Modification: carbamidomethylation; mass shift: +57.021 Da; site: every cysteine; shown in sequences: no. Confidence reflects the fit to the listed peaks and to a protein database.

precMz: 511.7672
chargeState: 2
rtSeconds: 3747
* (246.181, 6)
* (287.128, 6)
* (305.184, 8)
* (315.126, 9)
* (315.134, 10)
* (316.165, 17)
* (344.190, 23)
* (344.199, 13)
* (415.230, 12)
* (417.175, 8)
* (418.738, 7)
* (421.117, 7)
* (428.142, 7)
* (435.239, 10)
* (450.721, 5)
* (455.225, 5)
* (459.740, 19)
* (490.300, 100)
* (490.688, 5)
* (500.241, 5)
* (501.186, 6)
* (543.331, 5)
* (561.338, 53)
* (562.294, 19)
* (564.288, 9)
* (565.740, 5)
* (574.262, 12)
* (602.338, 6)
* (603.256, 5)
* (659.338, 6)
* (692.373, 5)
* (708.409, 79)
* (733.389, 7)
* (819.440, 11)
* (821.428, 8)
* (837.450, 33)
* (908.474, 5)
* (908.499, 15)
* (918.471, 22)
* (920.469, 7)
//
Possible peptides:
1) NAEFAPFVK, 99%
Chemical formula: C49H71N11O13 | Theoretical neutral mass: 1021.5233 Da | Matched intensity: 56% | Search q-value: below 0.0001 | Protein: Putative glycine--tRNA ligase (grs1, Q10179) | Location: 547-555 | Organism: Schizosaccharomyces pombe
Annotation:
ion	m/z
y2	246.181
y4	490.300
y5	561.338
y6	708.409
y7	837.450
y8	908.499
b3	315.126
y7-H2O	819.440
internal FAP	316.165
internal PFV	344.199

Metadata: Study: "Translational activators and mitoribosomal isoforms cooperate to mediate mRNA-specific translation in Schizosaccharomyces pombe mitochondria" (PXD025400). Species of origin: Schizosaccharomyces pombe 927. Sample details: material: mitochondria; extract: anti-cMyc immunoprecipitate. The protein sample was treated with trypsin for digestion. MS used: timsTOF Pro.